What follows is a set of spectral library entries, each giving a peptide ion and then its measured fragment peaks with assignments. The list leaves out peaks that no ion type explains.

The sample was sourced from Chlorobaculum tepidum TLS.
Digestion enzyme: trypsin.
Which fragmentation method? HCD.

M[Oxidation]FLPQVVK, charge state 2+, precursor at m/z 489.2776
1. 237.160; 9 (y4²⁺)
2. 246.181; 18 (y2)
3. 267.116; 42 (a2)
4. 295.111; 31 (b2)
5. 344.196; 22 (b3-CH4SO)
6. 345.250; 17 (y3)
7. 408.196; 35 (b3)
8. 457.281; 27 (precursor-CH4SO²⁺)
9. 480.764; 12 (precursor-NH3²⁺)
10. 570.363; 100 (y5)
11. 668.379; 12 (b6-CH4SO)
12. 683.448; 34 (y6)
Match probability: 99%

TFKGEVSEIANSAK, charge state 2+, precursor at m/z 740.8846
1. 200.139; 9 (y2-H2O)
2. 201.124; 5 (y2-NH3)
3. 215.138; 12 (internal-EI-CO)
4. 217.082; 20 (internal-SE)
5. 218.150; 13 (y2)
6. 221.128; 61 (a2)
7. 243.134; 8 (internal-EI)
8. 249.123; 7 (b2)
9. 276.170; 15 (internal-FK)
10. 286.139; 8 (internal-GEV)
11. 305.182; 14 (y3)
12. 315.166; 11 (internal-KGE)
13. 419.225; 17 (y4)
14. 490.262; 26 (y5)
15. 563.283; 9 (b5)
16. 603.345; 12 (y6)
17. 616.828; 70 (y12²⁺)
18. 662.352; 11 (b6)
19. 690.356; 8 (y13²⁺)
20. 732.392; 8 (y7)
21. 801.405; 9 (y8-H2O)
22. 819.420; 51 (y8)
23. 918.488; 36 (y9)
24. 1047.533; 12 (y10)
25. 1086.540; 11 (y11-H2O)
26. 1104.552; 100 (y11)
27. 1232.647; 24 (y12)
Match probability: 99%

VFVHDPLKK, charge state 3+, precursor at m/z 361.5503
1. 219.149; 100 (a2)
2. 247.144; 16 (b2)
3. 257.197; 14 (y2-H2O)
4. 275.208; 50 (y2)
5. 339.239; 46 (internal-PLK)
6. 352.161; 33 (internal-VHD)
7. 369.219; 29 (y6²⁺)
8. 384.205; 21 (internal-FVH)
9. 388.292; 15 (y3)
10. 463.232; 21 (internal-HDPL)
11. 485.345; 92 (y4)
12. 499.231; 23 (internal-FVHD)
13. 600.373; 23 (y5)
14. 737.431; 26 (y6)
Match probability: 99%

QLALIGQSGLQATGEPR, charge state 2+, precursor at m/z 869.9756
1. 185.128; 8 (internal-LA)
2. 186.088; 4 (internal-GQ)
3. 187.071; 3 (internal-GE)
4. 199.180; 4 (internal-LI-CO)
5. 214.155; 21 (a2)
6. 224.139; 10 (b2-H2O)
7. 225.123; 6 (b2-NH3)
8. 227.174; 3 (internal-LI)
9. 242.149; 38 (b2)
10. 255.145; 12 (y2-NH3)
11. 272.171; 53 (y2)
12. 295.176; 17 (b3-H2O)
13. 296.160; 12 (b3-NH3)
14. 298.212; 8 (internal-LAL)
15. 313.187; 54 (b3)
16. 355.234; 3 (internal-ALIG)
17. 370.208; 4 (internal-GLQA)
18. 408.261; 12 (b4-H2O)
19. 409.244; 8 (b4-NH3)
20. 426.271; 14 (b4)
21. 458.236; 6 (y4)
22. 559.284; 6 (y5)
23. 630.319; 13 (y6)
24. 741.350; 3 (y7-NH3)
25. 758.380; 8 (y7)
26. 928.484; 14 (y9)
27. 1015.516; 32 (y10)
28. 1126.559; 5 (y11-NH3)
29. 1143.576; 9 (y11)
30. 1182.585; 4 (y12-H2O)
31. 1183.574; 9 (y12-NH3)
32. 1200.596; 100 (y12)
33. 1295.671; 3 (y13-H2O)
34. 1313.680; 39 (y13)
35. 1426.764; 15 (y14)
36. 1497.801; 15 (y15)
Match probability: 99%